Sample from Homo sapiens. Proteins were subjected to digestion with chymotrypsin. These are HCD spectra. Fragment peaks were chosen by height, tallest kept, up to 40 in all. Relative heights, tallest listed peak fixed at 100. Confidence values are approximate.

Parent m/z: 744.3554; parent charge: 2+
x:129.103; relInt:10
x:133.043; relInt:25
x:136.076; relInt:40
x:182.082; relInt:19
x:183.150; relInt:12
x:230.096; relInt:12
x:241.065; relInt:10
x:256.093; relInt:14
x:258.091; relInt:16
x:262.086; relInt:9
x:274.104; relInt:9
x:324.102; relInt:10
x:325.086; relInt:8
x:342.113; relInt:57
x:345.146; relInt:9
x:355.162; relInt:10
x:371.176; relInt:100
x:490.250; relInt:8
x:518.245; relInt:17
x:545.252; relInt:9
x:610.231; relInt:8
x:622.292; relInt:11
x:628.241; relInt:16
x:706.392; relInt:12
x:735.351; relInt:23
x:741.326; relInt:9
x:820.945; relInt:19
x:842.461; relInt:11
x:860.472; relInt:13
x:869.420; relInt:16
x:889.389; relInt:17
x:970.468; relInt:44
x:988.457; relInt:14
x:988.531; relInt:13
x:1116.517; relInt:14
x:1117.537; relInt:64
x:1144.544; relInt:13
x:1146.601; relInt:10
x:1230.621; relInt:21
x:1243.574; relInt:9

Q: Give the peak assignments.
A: y1 182.082; y2 342.113; y5 628.241; y6 741.326; y7 869.420; y8 970.468; y9 1117.537; y10 1230.621; b2 258.091; b3 371.176; b4 518.245; b7 860.472; b8 988.531; b10 1146.601; y2-H2O 324.102; y5-H2O 610.231; b7-H2O 842.461; a1 133.043; a2 230.096; a4 490.250; p-H2O++ 735.351; int(TC[Carbamidomethyl]) 262.086; Y immonium 136.076

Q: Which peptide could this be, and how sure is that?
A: C[Carbamidomethyl]PIFTKIQGTC[Carbamidomethyl]Y (99%)